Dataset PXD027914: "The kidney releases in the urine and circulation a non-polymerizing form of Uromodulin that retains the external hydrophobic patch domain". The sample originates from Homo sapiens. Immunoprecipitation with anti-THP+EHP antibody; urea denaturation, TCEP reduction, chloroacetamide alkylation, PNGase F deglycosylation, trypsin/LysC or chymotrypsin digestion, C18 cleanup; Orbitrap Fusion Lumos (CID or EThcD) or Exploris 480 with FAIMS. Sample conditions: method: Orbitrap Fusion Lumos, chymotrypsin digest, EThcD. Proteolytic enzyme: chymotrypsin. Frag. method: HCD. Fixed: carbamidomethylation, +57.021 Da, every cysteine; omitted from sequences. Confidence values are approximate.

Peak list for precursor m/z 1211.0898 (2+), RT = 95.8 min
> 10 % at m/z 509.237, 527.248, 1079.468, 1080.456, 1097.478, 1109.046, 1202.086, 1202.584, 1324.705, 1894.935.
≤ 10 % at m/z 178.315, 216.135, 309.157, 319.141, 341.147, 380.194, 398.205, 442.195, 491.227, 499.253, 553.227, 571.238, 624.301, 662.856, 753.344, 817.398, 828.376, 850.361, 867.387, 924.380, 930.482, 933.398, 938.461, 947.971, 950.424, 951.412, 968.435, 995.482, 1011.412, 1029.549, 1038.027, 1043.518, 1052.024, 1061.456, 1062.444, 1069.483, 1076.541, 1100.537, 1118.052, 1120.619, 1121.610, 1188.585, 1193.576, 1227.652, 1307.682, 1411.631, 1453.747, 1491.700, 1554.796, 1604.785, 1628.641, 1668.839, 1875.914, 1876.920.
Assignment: [-17.0265]-QASKEPENTEPPTVIRDNINW
Assignment confidence: 99%
Not ruled out: n/a
Modified residues: cyclisation to pyroglutamate on the N-terminus | Precursor mass error: +1.7 ppm | Share of listed intensity explained: 89% | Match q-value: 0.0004 | Order taken from the database: Q1-S3, P12-T13, R16-D17
Assigned peaks: 319.141 (y2) | 817.398 (y6) | 930.482 (y7) | 1029.549 (y8) | 1227.652 (y10) | 1324.705 (y11) | 662.856 (y11++) | 1453.747 (y12) | 1554.796 (y13) | 1668.839 (y14) | 1894.935 (y16) | 947.971 (y16++) | 1076.541 (y18++) | 398.205 (b4) | 527.248 (b5) | 624.301 (b6) | 753.344 (b7) | 867.387 (b8) | 968.435 (b9) | 1097.478 (b10) | 1491.700 (b14) | 1604.785 (b15) | 1875.914 (b17) | 938.461 (b17++) | 995.482 (b18++) | 1052.024 (b19++) | 1109.046 (b20++) | 1307.682 (y11-NH3) | 1876.920 (y16-H2O) | 380.194 (b4-H2O) | 509.237 (b5-H2O) | 850.361 (b8-NH3) | 950.424 (b9-H2O) | 951.412 (b9-NH3) | 1079.468 (b10-H2O) | 1080.456 (b10-NH3) | 1043.518 (b19-NH3++) | 1100.537 (b20-NH3++) | 499.253 (a5) | 1069.483 (a10) | 1202.086 (prec-H2O++) | 1202.584 (prec-NH3++) | 216.135 (int(SK)) | 341.147 (int(PEN)) | 442.195 (int(PENT)) | 571.238 (int(PENTE))